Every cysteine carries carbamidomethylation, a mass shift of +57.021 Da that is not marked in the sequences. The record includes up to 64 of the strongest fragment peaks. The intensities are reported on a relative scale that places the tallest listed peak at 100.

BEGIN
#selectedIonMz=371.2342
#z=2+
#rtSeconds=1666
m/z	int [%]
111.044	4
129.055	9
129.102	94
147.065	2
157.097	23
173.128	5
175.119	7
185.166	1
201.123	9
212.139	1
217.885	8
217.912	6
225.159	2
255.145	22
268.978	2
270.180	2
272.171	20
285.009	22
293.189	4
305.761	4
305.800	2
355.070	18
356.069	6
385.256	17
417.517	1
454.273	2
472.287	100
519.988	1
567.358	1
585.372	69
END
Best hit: GVISIPR [99%]
Elemental formula: C33H60N10O9 | Calculated mass: 740.4545 Da | Error: -0.8 ppm | Bonds covered: 5 of 6 | Protein: Apolipoprotein B-100 (APOB, P04114) | Observed mass: 740.454 Da
Ion assignments: 129.102 a2, 157.097 b2, 173.128 IS-CO internal, 175.119 y1, 201.123 IS internal, 255.145 y2-NH3, 270.180 b3, 272.171 y2, 293.189 y5 2+, 385.256 y3, 454.273 y4-H2O, 472.287 y4, 585.372 y5

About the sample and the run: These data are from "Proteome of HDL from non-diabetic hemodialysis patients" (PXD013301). Source organism: Homo sapiens. The sample: material: HDL from plasma; clinical group: hemodialysis, non-diabetic. The protein sample was treated with trypsin for digestion. MS used: Q Exactive.